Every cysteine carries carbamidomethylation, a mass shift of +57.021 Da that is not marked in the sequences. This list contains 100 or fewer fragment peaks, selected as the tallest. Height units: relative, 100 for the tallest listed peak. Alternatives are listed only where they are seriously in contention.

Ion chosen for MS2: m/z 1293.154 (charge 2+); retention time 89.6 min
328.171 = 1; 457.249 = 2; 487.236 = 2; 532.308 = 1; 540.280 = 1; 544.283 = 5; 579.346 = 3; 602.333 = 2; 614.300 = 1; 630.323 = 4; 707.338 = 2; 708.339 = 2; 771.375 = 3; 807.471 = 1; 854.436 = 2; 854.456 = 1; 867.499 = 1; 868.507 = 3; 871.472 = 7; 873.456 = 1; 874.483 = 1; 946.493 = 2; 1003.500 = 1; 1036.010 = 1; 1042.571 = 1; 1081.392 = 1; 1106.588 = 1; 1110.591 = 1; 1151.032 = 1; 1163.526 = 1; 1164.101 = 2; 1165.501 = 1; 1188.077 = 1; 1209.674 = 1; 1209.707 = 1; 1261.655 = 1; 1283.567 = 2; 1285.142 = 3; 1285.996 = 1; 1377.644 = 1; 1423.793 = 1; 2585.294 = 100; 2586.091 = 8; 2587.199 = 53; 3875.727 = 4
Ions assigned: {"457.249": "y4", "544.283": "y5 +S", "707.338": "y6 +Y", "630.323": "b6", "871.472": "b8 +LQ", "1110.591": "b11 +PAA", "1209.674": "b12 +V", "1423.793": "b14 +TI", "807.471": "b8-CH4SO", "854.436": "b8-NH3", "602.333": "a6", "2585.294": "precursor"}
Interpretation: M(+15.99)LNVGVLQPAAVTIYEYYSPNAR
Confidence in the match: fairly confident
Modifications: oxidation on M1; Elemental formula: C117H181N29O35S; Monoisotopic mass: 2584.2996 Da; Matched intensity: 54%; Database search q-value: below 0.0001

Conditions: Digest: trypsin. What were the spectra measured on? timsTOF Pro.